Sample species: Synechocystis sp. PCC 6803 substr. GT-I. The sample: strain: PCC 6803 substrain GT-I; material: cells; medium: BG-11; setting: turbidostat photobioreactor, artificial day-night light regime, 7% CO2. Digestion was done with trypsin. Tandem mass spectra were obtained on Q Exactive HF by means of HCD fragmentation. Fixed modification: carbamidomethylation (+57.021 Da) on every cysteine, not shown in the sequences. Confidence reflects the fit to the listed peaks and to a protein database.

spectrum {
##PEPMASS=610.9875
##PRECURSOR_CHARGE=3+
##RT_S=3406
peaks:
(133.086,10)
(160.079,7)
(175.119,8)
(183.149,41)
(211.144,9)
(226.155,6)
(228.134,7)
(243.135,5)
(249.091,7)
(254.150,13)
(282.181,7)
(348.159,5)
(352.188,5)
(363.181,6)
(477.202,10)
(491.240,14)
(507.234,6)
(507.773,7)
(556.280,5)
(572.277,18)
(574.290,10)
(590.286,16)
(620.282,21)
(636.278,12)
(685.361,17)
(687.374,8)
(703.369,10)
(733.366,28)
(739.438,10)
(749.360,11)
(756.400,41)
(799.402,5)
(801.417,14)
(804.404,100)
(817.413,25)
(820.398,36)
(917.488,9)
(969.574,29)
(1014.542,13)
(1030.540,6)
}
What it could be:
1. M(ox)TVELINPIAIEQGMR: 0.99
Formula: C78H135N21O25S2 | Calculated monoisotopic mass: 1829.9379 Da | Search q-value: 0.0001 | Observed mass: 1829.941 Da
Marked peaks: 175.119 y1 | 363.181 y3 | 491.240 y4 | 620.282 y5 | 733.366 y6 | 804.404 y7 | 917.488 y8 | 1014.542 y9 | 507.773 y9^2+ | 249.091 b2 | 348.159 b3 | 477.202 b4 | 590.286 b5 | 703.369 b6 | 817.413 b7 | 556.280 y10-NH3^2+ | 572.277 b5-H2O | 685.361 b6-H2O | 799.402 b7-H2O | 183.149 internal PI-CO | 211.144 internal PI | 228.134 internal IN | 243.135 internal EL | 282.181 internal PIA